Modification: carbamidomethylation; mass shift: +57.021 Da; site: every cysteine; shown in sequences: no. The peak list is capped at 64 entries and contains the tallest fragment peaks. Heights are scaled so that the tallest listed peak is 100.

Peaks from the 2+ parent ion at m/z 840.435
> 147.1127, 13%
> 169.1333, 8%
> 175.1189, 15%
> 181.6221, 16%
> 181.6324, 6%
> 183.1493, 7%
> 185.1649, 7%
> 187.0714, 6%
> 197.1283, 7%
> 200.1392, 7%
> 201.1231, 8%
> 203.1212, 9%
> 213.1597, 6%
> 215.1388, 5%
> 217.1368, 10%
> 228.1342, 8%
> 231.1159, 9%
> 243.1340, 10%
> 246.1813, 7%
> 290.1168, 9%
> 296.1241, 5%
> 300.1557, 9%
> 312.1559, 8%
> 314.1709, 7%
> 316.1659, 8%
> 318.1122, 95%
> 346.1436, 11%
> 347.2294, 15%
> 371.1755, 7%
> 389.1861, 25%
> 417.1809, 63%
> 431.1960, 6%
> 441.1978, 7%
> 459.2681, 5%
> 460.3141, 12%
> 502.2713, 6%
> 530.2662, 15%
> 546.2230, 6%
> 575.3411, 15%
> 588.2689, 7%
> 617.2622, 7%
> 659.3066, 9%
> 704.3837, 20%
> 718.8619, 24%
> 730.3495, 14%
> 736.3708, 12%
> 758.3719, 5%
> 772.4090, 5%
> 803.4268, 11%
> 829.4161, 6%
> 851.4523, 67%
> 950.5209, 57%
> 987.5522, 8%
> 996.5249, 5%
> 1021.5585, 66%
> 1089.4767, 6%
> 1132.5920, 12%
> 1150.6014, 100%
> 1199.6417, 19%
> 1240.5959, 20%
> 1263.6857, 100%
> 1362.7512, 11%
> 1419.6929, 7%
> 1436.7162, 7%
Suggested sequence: ADMVIEAVFEDLTVK
Confidence: confident
Runners-up: n/a
Elemental formula: C75H122N16O25S | Calculated mass: 1678.8488 Da | Cleavages seen: 13 of 14 | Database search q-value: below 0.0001 | Taxon: Cricetulus griseus | Neutral mass: 1678.855 Da | Order not fixed by the main ion series: A1-D2
Labelled peaks: 147.1127 [y1] | 246.1813 [y2] | 347.2294 [y3] | 460.3141 [y4] | 575.3411 [y5] | 704.3837 [y6] | 851.4523 [y7] | 950.5209 [y8] | 1021.5585 [y9] | 1150.6014 [y10] | 1263.6857 [y11] | 1362.7512 [y12] | 187.0714 [b2] | 318.1122 [b3] | 417.1809 [b4] | 530.2662 [b5] | 659.3066 [b6] | 730.3495 [b7] | 829.4161 [b8] | 1132.5920 [y10-H2O] | 290.1168 [a3] | 389.1861 [a4] | 502.2713 [a5] | 185.1649 [internal VI-CO] | 197.1283 [internal LT-H2O] | 201.1231 [internal TV] | 203.1212 [internal MV-CO] | 213.1597 [internal VI] | 215.1388 [internal LT] | 231.1159 [internal MV] | 243.1340 [internal IE] | 300.1557 [internal EAV] | 314.1709 [internal IEA] | 346.1436 [internal DMV]
Probably mixed in: MLPVDEFLPVMFDK [z=2] - 736.3708 [y6] | 996.5249 [y8] | 1240.5959 [y10] | 1436.7162 [y12]

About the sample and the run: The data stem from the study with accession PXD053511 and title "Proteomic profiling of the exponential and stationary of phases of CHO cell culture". The sample originates from Cricetulus griseus. The sample: strain: CHO-K1GS (non-antibody producing); material: cell pellet; medium: CD FortiCHO with 4 mM L-glutamine; treatment: cycloheximide before harvest; dose: 100 µg/ml for 5 min; time: 96 h (exponential phase). The peptides come from proteins digested with trypsin. Spectra from Orbitrap Eclipse, fragmentation method HCD.